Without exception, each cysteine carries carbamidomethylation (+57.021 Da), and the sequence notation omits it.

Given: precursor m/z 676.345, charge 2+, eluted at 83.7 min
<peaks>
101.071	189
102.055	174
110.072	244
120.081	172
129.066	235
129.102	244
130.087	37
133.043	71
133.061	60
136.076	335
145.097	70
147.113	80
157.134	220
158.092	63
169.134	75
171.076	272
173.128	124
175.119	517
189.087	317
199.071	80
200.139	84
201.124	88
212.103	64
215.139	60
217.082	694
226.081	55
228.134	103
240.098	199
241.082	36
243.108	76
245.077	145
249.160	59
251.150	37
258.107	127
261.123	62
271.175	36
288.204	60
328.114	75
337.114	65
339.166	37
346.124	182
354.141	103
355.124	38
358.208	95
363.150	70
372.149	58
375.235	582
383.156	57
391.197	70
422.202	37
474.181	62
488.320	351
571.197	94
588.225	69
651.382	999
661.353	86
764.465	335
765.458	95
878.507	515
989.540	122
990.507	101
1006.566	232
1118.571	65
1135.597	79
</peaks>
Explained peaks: {"y1 +R": 175.119, "y2 +I": 288.204, "y3 +S": 375.235, "y4 +I": 488.320, "y5 +Y": 651.382, "y6 +I": 764.465, "y7 +N": 878.507, "y8 +Q": 1006.566, "b2 +TD": 217.082, "b3 +E": 346.124, "b4 +Q": 474.181, "b5 +N": 588.225, "y1-NH3": 158.092, "y2-NH3": 271.175, "y3-NH3": 358.208, "y8-NH3": 989.540, "b2-H2O": 199.071, "b3-H2O": 328.114, "b5-NH3": 571.197, "a2": 189.087, "int(IS-CO)": 173.128, "int(NI-CO)": 200.139, "int(IS)": 201.124, "int(NI)": 228.134, "int(EQ-H2O)": 240.098, "int(QN)": 243.108, "int(DE)": 245.077, "int(EQ)": 258.107, "int(EQN-H2O)": 354.141, "int(EQN)": 372.149, "int(NIY)": 391.197, "Imm-Q": 101.071, "Imm-E": 102.055, "Imm-Y": 136.076}
Best hit: TDEQNIYISIR - near certain, 99%
Formula: C58H94N16O21; Calculated mass: 1350.6779 Da; Cleavages seen: 9 of 10; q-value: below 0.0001; Measured neutral mass: 1350.675 Da

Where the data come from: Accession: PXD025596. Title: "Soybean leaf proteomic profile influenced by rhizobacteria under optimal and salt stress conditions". The sample originates from Glycine max. Recorded for this sample: material: leaf; setting: growth chamber, vermiculite; time: 28 days after planting. Cleavage enzyme: trypsin. MS instrument: Q Exactive HF.